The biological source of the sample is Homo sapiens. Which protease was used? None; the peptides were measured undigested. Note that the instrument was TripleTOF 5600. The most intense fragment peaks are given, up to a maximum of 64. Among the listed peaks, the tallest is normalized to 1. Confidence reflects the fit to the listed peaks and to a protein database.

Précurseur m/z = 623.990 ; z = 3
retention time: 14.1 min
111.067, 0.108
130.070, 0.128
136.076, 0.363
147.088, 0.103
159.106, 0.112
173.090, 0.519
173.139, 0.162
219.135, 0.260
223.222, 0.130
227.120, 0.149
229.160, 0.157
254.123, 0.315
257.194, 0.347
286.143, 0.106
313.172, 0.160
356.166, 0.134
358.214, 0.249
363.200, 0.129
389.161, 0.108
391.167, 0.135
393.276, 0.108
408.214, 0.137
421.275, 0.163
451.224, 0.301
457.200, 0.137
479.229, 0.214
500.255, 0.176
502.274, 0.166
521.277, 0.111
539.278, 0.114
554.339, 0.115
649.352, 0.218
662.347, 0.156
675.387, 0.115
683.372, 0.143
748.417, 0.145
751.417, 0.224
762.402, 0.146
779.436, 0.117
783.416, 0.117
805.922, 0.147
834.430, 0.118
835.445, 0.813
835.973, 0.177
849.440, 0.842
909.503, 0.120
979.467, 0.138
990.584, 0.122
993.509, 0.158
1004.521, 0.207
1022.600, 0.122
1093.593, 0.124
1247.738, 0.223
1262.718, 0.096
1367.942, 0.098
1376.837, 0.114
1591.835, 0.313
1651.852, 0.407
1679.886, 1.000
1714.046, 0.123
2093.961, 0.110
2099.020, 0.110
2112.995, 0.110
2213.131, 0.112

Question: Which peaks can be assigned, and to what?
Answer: 136.076: b2++, 173.090: y2, 254.123: b2-NH3, 408.214: b3, 521.277: b4, 649.352: b6, 762.402: b13++, 805.922: b14++, 849.440: b15++, 909.503: b8, 1022.600: b9, 1679.886: b15-H2O

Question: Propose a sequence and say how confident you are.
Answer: RNHLGAFLIRESESSPG
Confidence: 99%